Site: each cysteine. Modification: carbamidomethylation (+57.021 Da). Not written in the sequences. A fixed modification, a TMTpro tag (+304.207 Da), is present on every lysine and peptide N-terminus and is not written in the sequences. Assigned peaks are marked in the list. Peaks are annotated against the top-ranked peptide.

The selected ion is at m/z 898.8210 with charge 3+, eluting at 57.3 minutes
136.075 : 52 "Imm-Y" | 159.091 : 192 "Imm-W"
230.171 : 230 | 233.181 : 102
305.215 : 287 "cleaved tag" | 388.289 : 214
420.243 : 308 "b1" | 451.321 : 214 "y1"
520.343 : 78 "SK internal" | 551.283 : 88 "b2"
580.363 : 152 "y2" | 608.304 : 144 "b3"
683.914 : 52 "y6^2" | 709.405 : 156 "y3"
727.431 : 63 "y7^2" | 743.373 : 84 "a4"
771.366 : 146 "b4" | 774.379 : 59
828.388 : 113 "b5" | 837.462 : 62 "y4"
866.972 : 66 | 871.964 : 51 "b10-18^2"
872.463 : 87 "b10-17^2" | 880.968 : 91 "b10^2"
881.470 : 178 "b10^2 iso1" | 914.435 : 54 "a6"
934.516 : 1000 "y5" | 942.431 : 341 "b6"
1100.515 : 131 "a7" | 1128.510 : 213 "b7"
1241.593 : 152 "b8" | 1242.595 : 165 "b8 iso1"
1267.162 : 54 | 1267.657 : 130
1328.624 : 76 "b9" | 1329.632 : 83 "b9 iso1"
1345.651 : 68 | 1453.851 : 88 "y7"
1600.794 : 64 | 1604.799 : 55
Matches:
1. DMGYGNWISKPQEEK, confident, 99%
PTMs: only the fixed ones
Elemental formula: C102[13C]21H191N23[15N]6O35S
Calculated mass: 2693.4305 Da
Matched intensity: 82%
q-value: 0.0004
From protein: Double-stranded RNA-specific adenosine deaminase (ADAR, P55265)
Stretches of unproven order: none

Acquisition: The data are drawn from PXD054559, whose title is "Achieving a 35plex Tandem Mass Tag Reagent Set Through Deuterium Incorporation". The biological material was derived from Homo sapiens. Experimental condition: material: cells. Proteins were digested with trypsin. The peptide ions were fragmented by HCD.